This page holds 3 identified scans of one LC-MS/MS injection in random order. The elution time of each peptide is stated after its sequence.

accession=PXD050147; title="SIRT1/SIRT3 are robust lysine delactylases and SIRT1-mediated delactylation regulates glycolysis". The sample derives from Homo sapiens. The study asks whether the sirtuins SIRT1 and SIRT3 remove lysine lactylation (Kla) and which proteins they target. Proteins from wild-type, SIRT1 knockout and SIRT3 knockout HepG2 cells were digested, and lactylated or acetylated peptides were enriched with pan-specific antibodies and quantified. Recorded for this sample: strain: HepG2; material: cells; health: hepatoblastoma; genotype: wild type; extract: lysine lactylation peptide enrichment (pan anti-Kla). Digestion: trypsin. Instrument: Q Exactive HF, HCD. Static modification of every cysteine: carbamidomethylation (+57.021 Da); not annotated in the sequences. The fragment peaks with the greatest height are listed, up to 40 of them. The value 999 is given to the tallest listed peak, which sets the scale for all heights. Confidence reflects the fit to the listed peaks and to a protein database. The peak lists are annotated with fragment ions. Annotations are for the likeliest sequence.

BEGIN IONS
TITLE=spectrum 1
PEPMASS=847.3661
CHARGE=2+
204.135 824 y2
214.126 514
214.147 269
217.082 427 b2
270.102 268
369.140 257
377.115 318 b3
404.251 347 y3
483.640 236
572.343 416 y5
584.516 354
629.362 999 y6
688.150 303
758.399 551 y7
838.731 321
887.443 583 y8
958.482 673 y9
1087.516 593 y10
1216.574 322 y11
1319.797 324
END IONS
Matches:
1. SECTEEAEEGPAK(lac)GK [90%]
Eluted at 13.5 min

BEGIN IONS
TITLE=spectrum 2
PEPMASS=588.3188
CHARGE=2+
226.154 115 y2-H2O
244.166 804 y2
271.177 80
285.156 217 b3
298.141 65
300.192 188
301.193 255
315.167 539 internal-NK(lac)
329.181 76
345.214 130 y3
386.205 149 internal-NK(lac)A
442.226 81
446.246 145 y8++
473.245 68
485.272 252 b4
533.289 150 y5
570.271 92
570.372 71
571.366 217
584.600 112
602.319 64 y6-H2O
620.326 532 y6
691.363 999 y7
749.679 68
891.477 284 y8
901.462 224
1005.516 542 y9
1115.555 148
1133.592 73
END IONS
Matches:
1. AVNK(lac)ASSTTPK [90%]
Eluted at 10.6 min

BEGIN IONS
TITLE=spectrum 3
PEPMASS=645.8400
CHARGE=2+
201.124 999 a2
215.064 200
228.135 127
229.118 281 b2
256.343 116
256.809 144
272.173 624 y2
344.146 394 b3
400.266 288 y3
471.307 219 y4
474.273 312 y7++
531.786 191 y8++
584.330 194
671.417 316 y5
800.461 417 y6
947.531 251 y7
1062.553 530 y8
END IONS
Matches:
1. DLDFEK(lac)AKPR [90%]
Eluted at 43.9 min